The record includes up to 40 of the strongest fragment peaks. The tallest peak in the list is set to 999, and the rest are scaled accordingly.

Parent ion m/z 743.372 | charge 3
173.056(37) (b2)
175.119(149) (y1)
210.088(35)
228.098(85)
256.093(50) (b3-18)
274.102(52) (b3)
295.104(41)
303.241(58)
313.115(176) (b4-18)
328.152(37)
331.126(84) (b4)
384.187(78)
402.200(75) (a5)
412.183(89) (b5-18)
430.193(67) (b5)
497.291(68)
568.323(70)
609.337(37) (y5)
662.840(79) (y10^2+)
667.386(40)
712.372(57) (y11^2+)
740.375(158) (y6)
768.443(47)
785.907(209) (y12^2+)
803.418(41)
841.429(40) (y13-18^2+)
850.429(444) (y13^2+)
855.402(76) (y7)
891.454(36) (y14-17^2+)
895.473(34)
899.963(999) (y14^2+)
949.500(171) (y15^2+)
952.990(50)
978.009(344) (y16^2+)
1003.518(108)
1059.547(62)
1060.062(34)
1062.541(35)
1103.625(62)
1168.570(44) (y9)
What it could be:
1) DGTGVVEFVRK[Propionyl]EDMTYAVR	probable
Bond coverage: 13 of 18
Protein match: Serine/arginine-rich splicing factor 1 (SRSF1, Q07955)
Location: 155-173
Species: Homo sapiens
Residues whose order the peaks leave open: D1-G2, K11-E12, T15-V18

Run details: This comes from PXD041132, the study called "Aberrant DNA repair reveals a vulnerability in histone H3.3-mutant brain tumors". In terms of species, the sample is from Homo sapiens. Recorded for this sample: strain: U2OS; material: cells (histone gel bands from total extract). Proteins were digested with trypsin. The instrument in this experiment was Q Exactive HF; ions were fragmented by HCD.